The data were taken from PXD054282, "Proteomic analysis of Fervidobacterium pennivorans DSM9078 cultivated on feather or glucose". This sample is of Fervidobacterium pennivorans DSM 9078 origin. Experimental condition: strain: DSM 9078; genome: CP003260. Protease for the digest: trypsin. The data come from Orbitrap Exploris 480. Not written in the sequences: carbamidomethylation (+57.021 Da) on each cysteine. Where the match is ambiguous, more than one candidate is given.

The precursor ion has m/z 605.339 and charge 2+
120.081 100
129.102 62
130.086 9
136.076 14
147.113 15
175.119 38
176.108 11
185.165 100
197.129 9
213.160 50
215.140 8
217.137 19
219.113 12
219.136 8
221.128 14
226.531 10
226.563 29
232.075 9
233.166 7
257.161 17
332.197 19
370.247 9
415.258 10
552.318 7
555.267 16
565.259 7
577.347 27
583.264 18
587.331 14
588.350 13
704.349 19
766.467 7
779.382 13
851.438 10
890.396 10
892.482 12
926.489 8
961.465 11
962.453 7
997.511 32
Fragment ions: 219.136 is y(2)+ +LS; 415.258 is y(4)+ +PV; 552.318 is y(5)+ +H; 926.489 is y(8)+ +CIT; 997.511 is y(9)+ +A; 213.160 is b(2)+ +VI; 892.482 is b(8)+; 185.165 is a(2)+
Assignment: VIACITHPVLS
Confidence: very high
Modifications: only the fixed ones | Chemical formula: C54H92N14O15S | Explained intensity: 28% | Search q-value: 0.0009 | From protein: Ribose-phosphate pyrophosphokinase (prs, H9UBV1) | Protein's organism: Fervidobacterium pennivorans | Observed mass: 1208.663 Da | Termini: one end was not made by the enzyme | Order not shown by the fragments: V1-I2, C4-T6, L10-S11